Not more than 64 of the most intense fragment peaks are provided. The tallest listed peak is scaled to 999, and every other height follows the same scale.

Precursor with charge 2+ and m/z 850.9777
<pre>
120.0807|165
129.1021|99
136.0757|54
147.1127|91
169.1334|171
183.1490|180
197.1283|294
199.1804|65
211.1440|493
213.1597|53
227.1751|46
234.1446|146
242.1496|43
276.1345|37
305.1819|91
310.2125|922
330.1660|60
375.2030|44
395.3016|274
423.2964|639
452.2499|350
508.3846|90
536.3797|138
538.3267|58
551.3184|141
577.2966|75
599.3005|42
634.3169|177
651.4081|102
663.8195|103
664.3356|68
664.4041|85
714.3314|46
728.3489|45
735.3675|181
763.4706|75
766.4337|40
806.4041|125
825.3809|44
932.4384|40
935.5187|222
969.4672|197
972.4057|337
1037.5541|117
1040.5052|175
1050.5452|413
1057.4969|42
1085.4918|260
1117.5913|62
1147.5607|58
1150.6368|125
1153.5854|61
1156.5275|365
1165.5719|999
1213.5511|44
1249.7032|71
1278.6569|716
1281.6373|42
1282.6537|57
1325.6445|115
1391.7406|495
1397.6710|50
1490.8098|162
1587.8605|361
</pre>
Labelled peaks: y1 (147.1127); y2 (234.1446); y3 (305.1819); y4 (452.2499); y5 (551.3184); y6 (664.4041); y7 (763.4706); y9 (935.5187); y10 (1050.5452); y11 (1165.5719); y12 (1278.6569); y13 (1391.7406); y14 (1490.8098); y15 (1587.8605); b2 (211.1440); b3 (310.2125); b4 (423.2964); b5 (536.3797); b6 (651.4081); b7 (766.4337); b10 (1037.5541); b11 (1150.6368); b12 (1249.7032); y1-H2O (129.1021); y11-H2O (1147.5607); a2 (183.1490); a4 (395.3016); a5 (508.3846); internal PV-CO (169.1334); internal PV (197.1283); internal LI-CO (199.1804); internal VL (213.1597); internal LI (227.1751); internal PVLID (538.3267); F immonium (120.0807)
Peptide call: LPVLIDN(+0.98)GDVLVFASK, 0.99
Modified residues: deamidation on N7
Molecular formula: C79H129N17O24
Explained intensity: 74%
Bonds covered: 14 of 15
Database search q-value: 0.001
Order not fixed by the main ion series: G8-D9

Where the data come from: The origin of the sample is Nicotiana benthamiana. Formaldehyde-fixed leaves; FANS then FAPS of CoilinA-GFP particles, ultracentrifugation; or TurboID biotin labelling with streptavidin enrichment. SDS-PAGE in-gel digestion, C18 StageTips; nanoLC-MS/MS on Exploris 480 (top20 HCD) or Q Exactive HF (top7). Experimental condition: material: leaf nuclear fractions and isolated Cajal bodies; extract: fluorescence-activated sorted nuclei and particles, crosslink reversed; method: label-free, Orbitrap Exploris 480, top20 HCD; pooled peak list. Protein digestion was performed with trypsin. Fragment m/z values are singly charged equivalents where a charge could be assigned, and as recorded otherwise.